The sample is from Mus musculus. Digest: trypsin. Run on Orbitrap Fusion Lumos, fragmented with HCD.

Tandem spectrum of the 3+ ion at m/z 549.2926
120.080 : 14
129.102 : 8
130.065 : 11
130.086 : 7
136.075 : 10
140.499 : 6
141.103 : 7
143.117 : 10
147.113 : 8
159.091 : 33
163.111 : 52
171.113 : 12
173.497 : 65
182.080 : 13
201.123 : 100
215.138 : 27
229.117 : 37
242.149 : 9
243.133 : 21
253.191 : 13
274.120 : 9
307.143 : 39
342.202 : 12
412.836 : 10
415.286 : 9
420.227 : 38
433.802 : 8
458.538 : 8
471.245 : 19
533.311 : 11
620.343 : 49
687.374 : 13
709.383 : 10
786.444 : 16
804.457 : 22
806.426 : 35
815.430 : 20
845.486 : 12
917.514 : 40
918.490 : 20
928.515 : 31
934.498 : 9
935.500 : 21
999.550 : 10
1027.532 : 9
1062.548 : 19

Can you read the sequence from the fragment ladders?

Precursor m/z = 549.2926, charge = 3+, neutral mass = 1644.856 Da.

y ladder, read from the C-terminal end, beginning with water plus a proton (19.018):
y1 147.113: +128.095 = K
y2 307.143: +160.030 = C(+57.02)
y3 420.227: +113.084 = L/I
y4 533.311: +113.084 = L/I
y5 620.343: +87.032 = S
y6 806.426: +186.083 = W
y7 934.498: +128.072 = Q
y ion 1062.548: +128.050 = a gap (could be Q, or A + G, in either order)
From the last y ion to the whole peptide (MH+): 583.32 = a stretch that the mass alone does not identify

Take a proton (1.007) as the start and read the b series from the N-terminus:
b2 229.117: +228.110 = a gap (could be D + L/I, or E + V, or M + P, in either order)
b3 342.202: +113.085 = L/I
b4 471.245: +129.043 = E

Given the precursor mass, the b ion at 471.245 and the y ion at 1062.548 break bonds that are 113.08 apart: L/I

These steps get as far as <gap 228.110>LEL<gap 128.050>QWSLLC[+57.0215]K, leaving the gaps open. Each L may be isoleucine.

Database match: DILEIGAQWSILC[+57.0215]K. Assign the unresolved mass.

228.110 Da is DI, whose residues add up to 228.111.
128.050 Da is GA, whose residues add up to 128.059.
The peptide's calculated mass is 1644.855 Da.

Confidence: confident
Marked peaks:
m/z 147.113: y1+ +K
m/z 307.143: y2+ +C[+57.0215]
m/z 420.227: y3+ +L
m/z 533.311: y4+ +I
m/z 620.343: y5+ +S
m/z 806.426: y6+ +W
m/z 934.498: y7+ +Q
m/z 1062.548: y9+ +GA
m/z 709.383: y12++ +LEI
m/z 229.117: b2+ +DI
m/z 342.202: b3+ +L
m/z 471.245: b4+ +E
m/z 129.102: y1-H2O+
m/z 130.086: y1-NH3+
m/z 201.123: a2+
m/z 143.117: internal IG-CO
m/z 171.113: internal IG
m/z 215.138: internal LE-CO
m/z 242.149: internal IGA
m/z 243.133: internal LE
m/z 274.120: internal WS
m/z 159.091: immonium W